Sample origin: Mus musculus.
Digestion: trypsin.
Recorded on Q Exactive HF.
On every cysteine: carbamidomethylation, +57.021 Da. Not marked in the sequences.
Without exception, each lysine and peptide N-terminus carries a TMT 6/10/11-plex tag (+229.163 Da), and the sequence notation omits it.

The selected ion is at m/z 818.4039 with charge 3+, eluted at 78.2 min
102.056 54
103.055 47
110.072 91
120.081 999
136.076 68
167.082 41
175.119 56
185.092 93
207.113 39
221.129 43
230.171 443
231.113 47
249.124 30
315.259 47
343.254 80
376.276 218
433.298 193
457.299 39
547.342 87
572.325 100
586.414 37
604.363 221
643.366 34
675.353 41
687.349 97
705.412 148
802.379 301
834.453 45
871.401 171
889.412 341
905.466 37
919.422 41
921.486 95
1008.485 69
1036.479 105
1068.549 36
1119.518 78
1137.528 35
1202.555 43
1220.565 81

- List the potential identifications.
  INDDDSFTTFFSETGNGK - very high

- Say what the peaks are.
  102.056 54 imm(E)
103.055 47 ?
110.072 91 ?
120.081 999 imm(F)
136.076 68 ?
167.082 41 ?
175.119 56 ?
185.092 93 ?
207.113 39 ?
221.129 43 FT-28 internal
230.171 443 intact tag
231.113 47 FT-18 internal
249.124 30 FT internal
315.259 47 a1
343.254 80 b1
376.276 218 y1
433.298 193 y2
457.299 39 b2
547.342 87 y3
572.325 100 b3
586.414 37 ?
604.363 221 y4
643.366 34 ?
675.353 41 ?
687.349 97 b4
705.412 148 y5
802.379 301 b5
834.453 45 y6
871.401 171 b6-18
889.412 341 b6
905.466 37 ?
919.422 41 ?
921.486 95 y7
1008.485 69 a7
1036.479 105 b7
1068.549 36 y8
1119.518 78 b8-18
1137.528 35 b8
1202.555 43 ?
1220.565 81 b9-18

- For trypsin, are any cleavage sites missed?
  No missed sites.